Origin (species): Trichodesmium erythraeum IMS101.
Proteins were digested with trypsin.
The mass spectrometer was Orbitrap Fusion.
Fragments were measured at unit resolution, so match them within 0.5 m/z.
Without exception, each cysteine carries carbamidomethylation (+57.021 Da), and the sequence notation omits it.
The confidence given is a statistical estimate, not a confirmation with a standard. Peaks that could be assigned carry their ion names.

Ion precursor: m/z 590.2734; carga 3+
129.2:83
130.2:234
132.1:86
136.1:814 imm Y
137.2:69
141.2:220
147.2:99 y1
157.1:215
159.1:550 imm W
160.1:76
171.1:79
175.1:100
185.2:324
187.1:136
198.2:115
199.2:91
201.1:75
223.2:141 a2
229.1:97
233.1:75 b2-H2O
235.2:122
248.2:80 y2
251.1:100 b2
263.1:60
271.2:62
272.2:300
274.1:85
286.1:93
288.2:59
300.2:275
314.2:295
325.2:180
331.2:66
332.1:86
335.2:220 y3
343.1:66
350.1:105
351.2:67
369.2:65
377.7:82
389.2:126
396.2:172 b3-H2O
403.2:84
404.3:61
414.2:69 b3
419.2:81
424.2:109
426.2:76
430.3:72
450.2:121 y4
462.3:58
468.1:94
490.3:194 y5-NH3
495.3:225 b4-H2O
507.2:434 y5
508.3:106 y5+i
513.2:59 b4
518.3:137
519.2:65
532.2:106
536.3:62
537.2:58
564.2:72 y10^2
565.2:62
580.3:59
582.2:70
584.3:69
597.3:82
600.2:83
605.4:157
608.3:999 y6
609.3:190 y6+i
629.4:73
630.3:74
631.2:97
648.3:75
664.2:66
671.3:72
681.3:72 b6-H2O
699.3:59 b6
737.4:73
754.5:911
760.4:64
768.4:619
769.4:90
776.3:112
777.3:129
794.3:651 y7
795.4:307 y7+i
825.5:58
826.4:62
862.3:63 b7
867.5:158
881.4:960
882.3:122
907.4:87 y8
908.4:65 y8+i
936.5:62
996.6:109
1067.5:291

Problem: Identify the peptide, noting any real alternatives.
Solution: YSYVEGYLWTGDSTK (confident, 99%)

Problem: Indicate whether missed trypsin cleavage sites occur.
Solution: No missed cleavages.

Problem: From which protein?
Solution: PfkB (Tery_3284, Q10ZC8), residues 160 to 174.

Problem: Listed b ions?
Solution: b2, b3, b4, b6 and b7.